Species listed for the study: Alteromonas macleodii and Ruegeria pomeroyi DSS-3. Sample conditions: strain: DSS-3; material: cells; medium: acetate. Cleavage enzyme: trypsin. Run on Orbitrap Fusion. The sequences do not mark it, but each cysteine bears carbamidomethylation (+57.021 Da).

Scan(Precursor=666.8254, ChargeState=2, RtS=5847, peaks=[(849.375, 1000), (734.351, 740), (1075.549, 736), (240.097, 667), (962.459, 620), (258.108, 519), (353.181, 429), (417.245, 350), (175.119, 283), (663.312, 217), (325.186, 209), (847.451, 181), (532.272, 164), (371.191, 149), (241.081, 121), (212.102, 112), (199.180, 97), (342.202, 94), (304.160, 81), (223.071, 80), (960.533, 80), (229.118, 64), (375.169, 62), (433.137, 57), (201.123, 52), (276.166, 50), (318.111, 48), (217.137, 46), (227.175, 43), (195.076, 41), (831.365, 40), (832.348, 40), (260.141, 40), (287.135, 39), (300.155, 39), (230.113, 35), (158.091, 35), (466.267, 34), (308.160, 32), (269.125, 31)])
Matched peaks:
175.12	y1
304.16	y2
417.25	y3
532.27	y4
663.31	y5
734.35	y6
849.38	y7
962.46	y8
1075.55	y9
258.11	b2
371.19	b3
158.09	y1-NH3
287.14	y2-NH3
831.37	y7-H2O
832.35	y7-NH3
240.10	b2-H2O
241.08	b2-NH3
353.18	b3-H2O
466.27	b4-H2O
230.11	a2
199.18	int LL-CO
201.12	int LD-CO
227.18	int LL
229.12	int LD
300.16	int LDA
318.11	int DAM
342.20	int LLD
433.14	int DAMD
Best candidate: EQLLDAMDIER
Posterior probability: 99%
Mods: none; Formula: C55H93N15O21S; Matched intensity: 88%; Backbone bonds with an ion: 9 of 10; Protein's organism: Ruegeria pomeroyi; Neutral mass: 1331.636 Da; Residues the ladder does not order: E1-Q2